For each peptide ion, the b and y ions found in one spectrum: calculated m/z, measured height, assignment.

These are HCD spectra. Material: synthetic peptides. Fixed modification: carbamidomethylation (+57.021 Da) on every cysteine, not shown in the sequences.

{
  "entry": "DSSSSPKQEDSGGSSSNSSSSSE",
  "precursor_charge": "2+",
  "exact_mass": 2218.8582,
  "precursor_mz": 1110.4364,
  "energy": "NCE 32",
  "peak_list": [[235.092, 1.00, "y2"], [1061.438, 0.67, "b10"], [946.411, 0.53, "b9"], [583.221, 0.49, "y6"], [322.124, 0.47, "y3"], [496.189, 0.45, "y5"], [409.157, 0.45, "y4"], [878.859, 0.43, "y18++"], [862.846, 0.43, "b18++"], [817.369, 0.41, "b8"], [148.060, 0.39, "y1"], [1349.545, 0.35, "b14"], [1262.513, 0.31, "b13"], [784.296, 0.30, "y8"], [1148.470, 0.28, "b11"], [697.263, 0.28, "y7"], [871.328, 0.23, "y9"], [958.360, 0.19, "y10"], [1436.577, 0.19, "b15"], [290.098, 0.18, "b3"], [464.162, 0.17, "b5"], [203.066, 0.16, "b2"], [1072.402, 0.16, "y12"], [1205.492, 0.14, "b12"], [922.375, 0.14, "y19++"], [1015.381, 0.13, "y11"], [631.760, 0.11, "b13++"], [1523.609, 0.11, "b16"], [1637.652, 0.11, "b17"], [675.276, 0.11, "b14++"], [689.310, 0.10, "b7"], [819.330, 0.09, "b17++"], [1159.435, 0.08, "y13"], [377.130, 0.08, "b4"], [718.792, 0.08, "b15++"], [1756.710, 0.05, "y18"], [762.308, 0.05, "b16++"], [906.362, 0.04, "b19++"], [561.215, 0.03, "b6"]]
}

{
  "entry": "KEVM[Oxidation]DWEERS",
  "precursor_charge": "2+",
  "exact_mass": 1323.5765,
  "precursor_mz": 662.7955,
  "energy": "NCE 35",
  "peak_list": [[706.315, 1.00, "y5"], [391.194, 0.73, "y3"], [821.342, 0.53, "y6"], [619.276, 0.47, "b5"], [1067.446, 0.35, "y8"], [262.151, 0.34, "y2"], [520.236, 0.31, "y4"], [968.378, 0.26, "y7"], [357.213, 0.25, "b3"], [258.145, 0.24, "b2"], [1196.489, 0.23, "y9"], [106.050, 0.15, "y1"], [484.693, 0.04, "y7++"]]
}

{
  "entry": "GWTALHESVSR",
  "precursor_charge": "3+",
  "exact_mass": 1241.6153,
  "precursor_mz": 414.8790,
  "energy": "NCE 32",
  "peak_list": [[357.680, 1.00, "y6++"], [577.294, 0.85, "y5"], [714.353, 0.63, "y6"], [448.251, 0.46, "y4"], [500.265, 0.37, "y9++"], [414.222, 0.33, "y7++"], [244.108, 0.31, "b2"], [449.741, 0.19, "y8++"], [827.437, 0.19, "y7"], [175.119, 0.11, "y1"], [262.151, 0.07, "y2"], [361.219, 0.05, "y3"], [898.474, 0.03, "y8"], [345.156, 0.01, "b3"]]
}

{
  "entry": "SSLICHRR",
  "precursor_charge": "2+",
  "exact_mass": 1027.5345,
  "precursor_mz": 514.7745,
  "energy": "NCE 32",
  "peak_list": [[175.119, 1.00, "y1"], [854.430, 0.24, "b7"], [288.155, 0.23, "b3"], [427.743, 0.15, "y6++"], [628.310, 0.14, "y4"], [371.200, 0.12, "y5++"], [741.394, 0.09, "y5"], [175.071, 0.09, "b2"], [471.259, 0.08, "y7++"], [468.279, 0.06, "y3"]]
}

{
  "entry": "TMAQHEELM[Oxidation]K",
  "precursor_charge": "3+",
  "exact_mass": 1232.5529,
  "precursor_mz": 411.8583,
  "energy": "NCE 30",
  "peak_list": [[501.240, 1.00, "y8++"], [401.692, 0.83, "y6++"], [802.376, 0.66, "y6"], [566.760, 0.39, "y9++"], [147.113, 0.37, "y1"], [665.317, 0.34, "y5"], [233.095, 0.25, "b2"], [294.148, 0.22, "y2"], [536.275, 0.15, "y4"], [407.232, 0.14, "y3"], [465.721, 0.03, "y7++"]]
}

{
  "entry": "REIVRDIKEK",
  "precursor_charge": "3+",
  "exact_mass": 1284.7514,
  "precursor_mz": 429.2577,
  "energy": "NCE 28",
  "peak_list": [[570.330, 1.00, "b9++"], [505.809, 0.81, "b8++"], [385.219, 0.42, "b6++"], [147.113, 0.34, "y1"], [441.761, 0.10, "b7++"], [276.155, 0.09, "y2"], [498.303, 0.09, "b4"], [327.706, 0.07, "b5++"], [517.334, 0.06, "y4"], [399.235, 0.04, "b3"], [286.151, 0.03, "b2"], [500.811, 0.03, "y8++"], [632.361, 0.03, "y5"], [404.250, 0.03, "y3"], [565.332, 0.02, "y9++"], [259.171, 0.01, "y4++"]]
}

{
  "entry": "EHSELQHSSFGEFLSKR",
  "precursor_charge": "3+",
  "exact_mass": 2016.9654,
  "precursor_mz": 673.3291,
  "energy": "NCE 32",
  "peak_list": [[876.439, 1.00, "y15++"], [267.109, 0.68, "b2"], [1157.595, 0.45, "y10"], [836.462, 0.42, "y7"], [1070.563, 0.34, "y9"], [647.831, 0.33, "y11++"], [175.119, 0.31, "y1"], [983.531, 0.30, "y8"], [650.398, 0.22, "y5"], [724.326, 0.17, "b6"], [768.402, 0.17, "y13++"], [758.329, 0.15, "b13++"], [503.330, 0.14, "y4"], [474.712, 0.09, "b8++"], [390.246, 0.08, "y3"], [779.441, 0.07, "y6"], [431.196, 0.07, "b7++"], [518.228, 0.06, "b9++"], [579.301, 0.06, "y10++"], [596.267, 0.06, "b5"], [354.141, 0.05, "b3"], [492.269, 0.04, "y8++"], [325.703, 0.04, "y5++"]]
}

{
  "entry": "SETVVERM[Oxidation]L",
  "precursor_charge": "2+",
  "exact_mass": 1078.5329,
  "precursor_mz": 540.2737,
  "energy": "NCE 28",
  "peak_list": [[663.349, 1.00, "y5"], [863.466, 0.52, "y7"], [217.082, 0.48, "b2"], [564.281, 0.38, "y4"], [762.418, 0.34, "y6"], [318.130, 0.27, "b3"], [435.238, 0.11, "y3"], [417.198, 0.08, "b4"], [432.236, 0.05, "y7++"], [801.410, 0.03, "b7"], [279.137, 0.03, "y2"], [332.178, 0.02, "y5++"], [516.266, 0.02, "b5"], [132.102, 0.02, "y1"], [474.726, 0.01, "b8++"], [948.445, 0.01, "b8"], [381.713, 0.01, "y6++"], [401.209, 0.01, "b7++"], [496.758, 0.01, "y8++"], [992.508, 0.01, "y8"]]
}

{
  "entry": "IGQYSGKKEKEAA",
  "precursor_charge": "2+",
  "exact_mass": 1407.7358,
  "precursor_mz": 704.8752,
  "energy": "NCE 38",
  "peak_list": [[299.171, 1.00, "b3"], [947.516, 0.57, "y9"], [648.333, 0.56, "y12++"], [675.367, 0.40, "y6"], [1110.579, 0.39, "y10"], [860.484, 0.28, "y8"], [171.113, 0.25, "b2"], [418.230, 0.24, "y4"], [555.793, 0.18, "y10++"], [161.092, 0.17, "y2"], [660.351, 0.15, "b12++"], [624.833, 0.15, "b11++"], [991.521, 0.14, "b9"], [547.272, 0.14, "y5"], [1119.616, 0.10, "b10"], [1295.659, 0.09, "y12"], [474.261, 0.08, "y9++"], [619.822, 0.08, "y11++"], [462.235, 0.07, "b4"], [862.478, 0.07, "b8"], [803.462, 0.07, "y7"], [560.311, 0.06, "b10++"]]
}